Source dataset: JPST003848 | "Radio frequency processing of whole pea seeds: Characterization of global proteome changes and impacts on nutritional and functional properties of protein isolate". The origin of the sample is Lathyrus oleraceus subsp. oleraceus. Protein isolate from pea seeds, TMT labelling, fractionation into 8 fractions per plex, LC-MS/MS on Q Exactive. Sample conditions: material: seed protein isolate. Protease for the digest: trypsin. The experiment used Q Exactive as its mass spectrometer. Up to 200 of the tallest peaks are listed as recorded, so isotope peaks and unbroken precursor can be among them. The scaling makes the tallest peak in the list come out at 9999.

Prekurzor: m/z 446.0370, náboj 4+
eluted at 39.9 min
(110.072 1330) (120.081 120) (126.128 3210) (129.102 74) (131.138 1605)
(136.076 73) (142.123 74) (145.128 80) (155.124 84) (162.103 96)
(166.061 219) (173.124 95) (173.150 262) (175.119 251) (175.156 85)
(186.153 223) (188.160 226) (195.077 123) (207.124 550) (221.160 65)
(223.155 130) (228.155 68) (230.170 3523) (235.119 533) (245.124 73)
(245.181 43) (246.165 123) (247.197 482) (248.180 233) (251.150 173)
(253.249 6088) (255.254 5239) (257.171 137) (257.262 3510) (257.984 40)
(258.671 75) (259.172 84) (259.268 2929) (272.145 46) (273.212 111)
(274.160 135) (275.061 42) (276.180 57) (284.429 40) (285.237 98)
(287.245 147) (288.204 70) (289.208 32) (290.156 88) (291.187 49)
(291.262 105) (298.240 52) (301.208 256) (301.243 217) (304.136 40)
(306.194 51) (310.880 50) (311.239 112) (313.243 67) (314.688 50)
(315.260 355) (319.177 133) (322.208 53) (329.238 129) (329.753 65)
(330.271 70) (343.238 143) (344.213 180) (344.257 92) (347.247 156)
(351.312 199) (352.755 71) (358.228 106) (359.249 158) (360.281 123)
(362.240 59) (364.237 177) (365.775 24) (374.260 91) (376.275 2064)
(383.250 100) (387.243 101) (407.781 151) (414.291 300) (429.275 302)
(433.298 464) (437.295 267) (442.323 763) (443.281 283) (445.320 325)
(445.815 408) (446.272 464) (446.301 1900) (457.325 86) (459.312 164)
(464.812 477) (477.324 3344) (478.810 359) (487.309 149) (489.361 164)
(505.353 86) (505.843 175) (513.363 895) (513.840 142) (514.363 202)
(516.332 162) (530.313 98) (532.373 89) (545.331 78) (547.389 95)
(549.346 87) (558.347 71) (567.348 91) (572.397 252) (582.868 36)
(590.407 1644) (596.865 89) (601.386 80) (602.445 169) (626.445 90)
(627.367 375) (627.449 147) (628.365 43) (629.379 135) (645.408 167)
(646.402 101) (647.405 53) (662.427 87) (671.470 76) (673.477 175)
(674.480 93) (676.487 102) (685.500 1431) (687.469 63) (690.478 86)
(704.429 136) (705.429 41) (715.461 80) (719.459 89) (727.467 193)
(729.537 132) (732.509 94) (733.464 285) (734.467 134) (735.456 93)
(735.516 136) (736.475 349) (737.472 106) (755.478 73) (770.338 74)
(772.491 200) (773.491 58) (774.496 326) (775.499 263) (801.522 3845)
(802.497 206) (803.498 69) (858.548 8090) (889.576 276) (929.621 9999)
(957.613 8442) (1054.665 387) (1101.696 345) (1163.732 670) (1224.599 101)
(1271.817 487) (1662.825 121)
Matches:
1) (tmt)-VK(tmt)DGVPHLTK(tmt) (confidence 0.99)
Modifications: a TMT 6/10/11-plex tag on the N-terminus, a TMT 6/10/11-plex tag on K2 and a TMT 6/10/11-plex tag on K10; Calculated monoisotopic mass: 1780.1179 Da; Intensity explained: 53%; Cleavages seen: 8 of 9; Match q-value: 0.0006; Residues the ladder does not order: K2-D3
Annotated peaks: imm H 110.07 | tag reporter 126.13 | tag reporter 131.14 | whole tag 230.17 | a(1) 301.24 | b(1) 329.24 | y(1)-NH3 359.25 | y(4) 2+ 364.24 | y(1) 376.28 | y(2)-H2O 459.31 | y(2) 477.32 | internal K(tmt)DG 530.31 | y(3)-H2O 572.40 | y(3) 590.41 | internal K(tmt)DGV 629.38 | y(4) 727.47 | b(3) 801.52 | b(4) 858.55 | a(5) 929.62 | b(5) 957.61 | b(6) 1054.67